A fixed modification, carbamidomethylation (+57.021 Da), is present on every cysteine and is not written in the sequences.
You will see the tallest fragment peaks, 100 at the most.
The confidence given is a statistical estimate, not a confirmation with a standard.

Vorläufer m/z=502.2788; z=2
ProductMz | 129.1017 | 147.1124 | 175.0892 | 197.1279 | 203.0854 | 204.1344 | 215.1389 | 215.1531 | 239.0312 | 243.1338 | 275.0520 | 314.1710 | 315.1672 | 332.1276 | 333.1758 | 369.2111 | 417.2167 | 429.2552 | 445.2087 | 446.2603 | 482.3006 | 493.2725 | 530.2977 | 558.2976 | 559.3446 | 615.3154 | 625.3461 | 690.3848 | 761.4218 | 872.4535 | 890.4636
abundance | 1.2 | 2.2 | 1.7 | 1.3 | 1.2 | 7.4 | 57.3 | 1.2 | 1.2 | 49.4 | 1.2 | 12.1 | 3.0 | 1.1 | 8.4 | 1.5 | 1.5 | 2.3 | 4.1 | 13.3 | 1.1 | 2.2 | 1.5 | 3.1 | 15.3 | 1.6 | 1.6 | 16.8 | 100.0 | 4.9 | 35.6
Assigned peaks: 147.1124 = y1, 204.1344 = y2, 333.1758 = y3, 446.2603 = y4, 559.3446 = y5, 690.3848 = y6, 761.4218 = y7, 890.4636 = y8, 243.1338 = b2, 314.1710 = b3, 445.2087 = b4, 558.2976 = b5, 129.1017 = y1-H2O, 315.1672 = y3-H2O, 872.4535 = y8-H2O, 215.1389 = a2, 417.2167 = a4, 530.2977 = a5, 493.2725 = precursor-H2O++, 175.0892 = int. AM-CO, 203.0854 = int. AM, 332.1276 = int. EAM, 429.2552 = int. AMLL
Best candidate: LEAMLLEGK - high, 99%
PTMs: none; Molecular formula: C44H78N10O14S; Monoisotopic mass: 1002.5420 Da; Precursor mass error: +1.1 ppm; Bonds covered: 8 of 8; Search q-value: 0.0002

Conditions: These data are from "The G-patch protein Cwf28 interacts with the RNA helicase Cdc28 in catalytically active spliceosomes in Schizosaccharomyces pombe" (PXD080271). organism=Schizosaccharomyces pombe. Conditions of this sample: strain: h- cwf28-TAP::KanMX4; genotype: Cwf28 C-terminally TAP-tagged; material: tandem affinity purification eluate from cells; treatment: bait: Cwf28-TAP; medium: YE + 5S, 32 °C; extract: tandem affinity purification, tryptic digest. Protease used: trypsin. Mass spectrometer: LTQ Orbitrap Elite. Fragmentation method: HCD.